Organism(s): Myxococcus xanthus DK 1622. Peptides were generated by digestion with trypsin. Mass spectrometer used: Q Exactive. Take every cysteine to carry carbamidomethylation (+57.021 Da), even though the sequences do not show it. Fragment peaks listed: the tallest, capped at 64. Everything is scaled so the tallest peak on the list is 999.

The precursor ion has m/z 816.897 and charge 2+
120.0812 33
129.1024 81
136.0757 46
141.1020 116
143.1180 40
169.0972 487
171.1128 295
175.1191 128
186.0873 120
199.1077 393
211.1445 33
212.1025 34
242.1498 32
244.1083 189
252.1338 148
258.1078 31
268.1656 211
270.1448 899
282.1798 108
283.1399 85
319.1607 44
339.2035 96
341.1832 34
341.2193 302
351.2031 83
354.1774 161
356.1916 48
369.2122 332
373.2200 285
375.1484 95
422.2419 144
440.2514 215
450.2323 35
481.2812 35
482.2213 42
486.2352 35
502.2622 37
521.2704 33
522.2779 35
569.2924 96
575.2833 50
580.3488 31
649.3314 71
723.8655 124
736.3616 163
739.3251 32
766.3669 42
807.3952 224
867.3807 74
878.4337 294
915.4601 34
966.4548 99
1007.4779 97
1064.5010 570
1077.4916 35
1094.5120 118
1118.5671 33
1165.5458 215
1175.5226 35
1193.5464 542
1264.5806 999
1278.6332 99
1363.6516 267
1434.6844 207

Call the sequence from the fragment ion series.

At charge 2+, a precursor m/z of 816.897 gives a neutral mass of 1631.779 Da.

y ladder from the C-terminus, baseline water + proton = 19.018:
y1 175.1191: +156.1013 = R
y3 373.2200: +198.1009 = a gap that could be P + T
y4 502.2622: +129.0422 = E
y5 649.3314: +147.0692 = F
y6 736.3616: +87.0302 = S
y7 807.3952: +71.0336 = A
y8 878.4337: +71.0385 = A
y9 1007.4779: +129.0442 = E
y10 1064.5010: +57.0231 = G
y11 1193.5464: +129.0454 = E
y12 1264.5806: +71.0342 = A
y13 1363.6516: +99.0710 = V
y14 1434.6844: +71.0328 = A
MH+ minus the last y ion: 198.10 = a gap that could be P + T

Reading the b ions from the N-terminus, with a proton (1.007) as the start:
b2 199.1077: +198.1004 = a gap that could be P + T
b3 270.1448: +71.0371 = A
b4 369.2122: +99.0674 = V
b5 440.2514: +71.0392 = A
b6 569.2924: +129.0410 = E

What the steps support is (198.1004 Da)AVAEGEAASFE(198.1009 Da)R; they leave the rest open.

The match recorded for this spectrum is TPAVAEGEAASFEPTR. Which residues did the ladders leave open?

198.1004: TP, 198.100 by calculation
198.1009: PT, 198.100 by calculation
The whole peptide comes to 1631.779 Da, against 1631.779 measured.

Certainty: 0.99
Fragment matches: 175.1191 y(1), 373.2200 y(3), 502.2622 y(4), 649.3314 y(5), 736.3616 y(6), 807.3952 y(7), 878.4337 y(8), 1007.4779 y(9), 1064.5010 y(10), 1193.5464 y(11), 1264.5806 y(12), 1363.6516 y(13), 1434.6844 y(14), 766.3669 y(15)++, 199.1077 b(2), 270.1448 b(3), 369.2122 b(4), 440.2514 b(5), 569.2924 b(6), 356.1916 y(3)-NH3, 1175.5226 y(11)-H2O, 252.1338 b(3)-H2O, 351.2031 b(4)-H2O, 422.2419 b(5)-H2O, 966.4548 b(11)-H2O, 171.1128 a(2), 242.1498 a(3), 341.2193 a(4), 141.1020 internal-PA-CO, 169.0972 internal-PA, 258.1078 internal-AEG, 268.1656 internal-PAV, 339.2035 internal-PAVA, 120.0812 imm. F
Another precursor seems to contribute: ANPALAQVQQEYGDK (2+), giving 186.0873 b(2), 283.1399 b(3), 319.1607 y(3), 354.1774 b(4), 482.2213 y(4), 739.3251 y(6), 867.3807 y(7), 1094.5120 y(9), 1165.5458 y(10), 1278.6332 y(11)